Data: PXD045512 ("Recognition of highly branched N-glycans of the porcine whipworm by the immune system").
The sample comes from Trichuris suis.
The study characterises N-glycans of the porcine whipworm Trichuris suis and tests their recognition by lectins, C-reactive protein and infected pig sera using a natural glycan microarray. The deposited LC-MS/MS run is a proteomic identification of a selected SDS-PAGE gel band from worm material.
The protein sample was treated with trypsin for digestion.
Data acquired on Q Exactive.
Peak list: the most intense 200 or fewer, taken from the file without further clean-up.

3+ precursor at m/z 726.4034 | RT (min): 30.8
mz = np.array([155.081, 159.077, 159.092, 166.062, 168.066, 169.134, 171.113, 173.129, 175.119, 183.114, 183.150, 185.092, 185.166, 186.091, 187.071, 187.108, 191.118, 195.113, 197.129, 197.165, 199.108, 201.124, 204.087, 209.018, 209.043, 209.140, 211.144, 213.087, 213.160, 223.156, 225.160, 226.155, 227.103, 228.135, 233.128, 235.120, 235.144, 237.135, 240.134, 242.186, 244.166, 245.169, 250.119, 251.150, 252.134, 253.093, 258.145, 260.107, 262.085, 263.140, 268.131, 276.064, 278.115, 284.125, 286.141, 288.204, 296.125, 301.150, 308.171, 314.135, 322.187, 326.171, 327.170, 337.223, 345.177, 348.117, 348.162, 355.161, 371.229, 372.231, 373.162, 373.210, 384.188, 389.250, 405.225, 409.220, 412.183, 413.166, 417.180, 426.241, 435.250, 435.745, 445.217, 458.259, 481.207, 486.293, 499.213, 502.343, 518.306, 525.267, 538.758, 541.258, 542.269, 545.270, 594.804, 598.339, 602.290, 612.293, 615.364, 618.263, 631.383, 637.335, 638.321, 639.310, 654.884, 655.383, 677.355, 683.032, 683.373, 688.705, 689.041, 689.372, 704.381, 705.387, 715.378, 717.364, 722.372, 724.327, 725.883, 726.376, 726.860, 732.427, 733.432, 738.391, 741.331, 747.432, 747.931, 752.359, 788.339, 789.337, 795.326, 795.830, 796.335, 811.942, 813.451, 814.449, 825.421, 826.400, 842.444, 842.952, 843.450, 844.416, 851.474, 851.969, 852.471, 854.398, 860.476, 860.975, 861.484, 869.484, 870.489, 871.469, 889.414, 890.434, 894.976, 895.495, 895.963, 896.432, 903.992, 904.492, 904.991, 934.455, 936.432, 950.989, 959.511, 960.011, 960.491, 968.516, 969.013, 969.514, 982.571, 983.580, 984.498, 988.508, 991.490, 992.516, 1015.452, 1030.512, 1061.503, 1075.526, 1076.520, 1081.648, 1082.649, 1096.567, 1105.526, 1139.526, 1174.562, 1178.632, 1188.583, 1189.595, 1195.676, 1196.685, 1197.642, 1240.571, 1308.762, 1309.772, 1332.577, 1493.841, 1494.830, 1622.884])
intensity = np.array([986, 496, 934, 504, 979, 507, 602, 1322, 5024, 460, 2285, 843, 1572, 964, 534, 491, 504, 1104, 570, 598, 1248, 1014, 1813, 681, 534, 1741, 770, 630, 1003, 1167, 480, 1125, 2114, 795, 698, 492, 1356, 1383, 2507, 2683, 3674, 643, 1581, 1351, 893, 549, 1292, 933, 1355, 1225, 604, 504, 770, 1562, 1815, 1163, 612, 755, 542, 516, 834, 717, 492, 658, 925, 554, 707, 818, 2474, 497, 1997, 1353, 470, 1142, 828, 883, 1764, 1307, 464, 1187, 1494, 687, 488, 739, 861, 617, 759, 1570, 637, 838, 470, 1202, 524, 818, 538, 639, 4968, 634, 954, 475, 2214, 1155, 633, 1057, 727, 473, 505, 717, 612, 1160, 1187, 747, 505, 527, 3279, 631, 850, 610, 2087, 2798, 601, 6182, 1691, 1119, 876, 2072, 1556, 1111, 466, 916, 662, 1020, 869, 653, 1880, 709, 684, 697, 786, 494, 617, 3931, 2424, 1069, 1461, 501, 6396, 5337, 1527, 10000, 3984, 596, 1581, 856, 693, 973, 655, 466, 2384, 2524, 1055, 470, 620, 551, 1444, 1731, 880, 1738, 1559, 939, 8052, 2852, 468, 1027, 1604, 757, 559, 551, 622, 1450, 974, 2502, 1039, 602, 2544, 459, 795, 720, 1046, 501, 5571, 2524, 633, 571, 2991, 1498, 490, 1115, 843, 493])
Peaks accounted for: 159.077 -> int. EG-CO, 175.119 -> y(1), 185.092 -> int. SP, 185.166 -> int. VL-CO, 187.071 -> int. EG, 199.108 -> int. PE-CO, 213.160 -> int. VL, 223.156 -> int. LH-CO, 225.160 -> b(2)-NH3, 227.103 -> int. PE, 228.135 -> int. LN, 240.134 -> int. KE-H2O, 242.186 -> b(2), 251.150 -> int. LH, 258.145 -> int. KE, 284.125 -> int. PEG, 288.204 -> y(2), 296.125 -> int. ESP-H2O, 314.135 -> int. ESP, 327.170 -> int. KES-H2O, 345.177 -> int. KES, 371.229 -> b(3), 372.231 -> b(3) iso1, 389.250 -> y(3), 412.183 -> int. PEGQ, 426.241 -> y(7)-H2O(2+), 435.250 -> y(7)(2+), 458.259 -> b(4), 502.343 -> y(4), 525.267 -> int. PEGQL, 598.339 -> y(10)(2+), 631.383 -> y(5), 639.310 -> int. PEGQLN, 654.884 -> y(11)(2+), 655.383 -> y(11)(2+) iso1, 688.705 -> y(18)(3+), 689.041 -> y(18)(3+) iso1, 689.372 -> y(18)(3+) iso2, 732.427 -> y(6), 733.432 -> y(6) iso1, 747.432 -> y(13)(2+), 747.931 -> y(13)(2+) iso1, 811.942 -> y(14)(2+), 851.474 -> y(7)-H2O, 852.471 -> y(7)-H2O iso1, 860.476 -> y(15)(2+), 860.975 -> y(15)(2+) iso1, 861.484 -> y(15)(2+) iso2, 869.484 -> y(7), 870.489 -> y(7) iso1, 894.976 -> b(16)(2+), 895.495 -> y(16)-NH3(2+), 903.992 -> y(16)(2+), 904.492 -> y(16)(2+) iso1, 904.991 -> y(16)(2+) iso2, 959.511 -> y(17)-H2O(2+), 960.011 -> y(17)-H2O(2+) iso1, 968.516 -> y(17)(2+), 969.013 -> y(17)(2+) iso1, 969.514 -> y(17)(2+) iso2, 982.571 -> y(8), 983.580 -> y(8) iso1, 1081.648 -> y(9), 1082.649 -> y(9) iso1, 1096.567 -> b(10), 1178.632 -> y(10)-NH3, 1195.676 -> y(10), 1196.685 -> y(10) iso1, 1308.762 -> y(11), 1309.772 -> y(11) iso1, 1493.841 -> y(13), 1622.884 -> y(14)
Call: IKESPEGQLNVLHTELTIR 99%
Modified residues: none
Molecular formula: C95H161N27O31
Precursor mass error: +1.5 ppm
Explained intensity: 52%
Bonds covered: 17 of 18
Order taken from the database: G7-Q8
Probable co-eluting peptide: SLM(+15.99)NFEIGGPSER [z=2] - 201.124 -> b(2), 348.162 -> b(3), 545.270 -> y(5), 602.290 -> y(6), 715.378 -> y(7), 844.416 -> y(8), 991.490 -> y(9), 1105.526 -> y(10)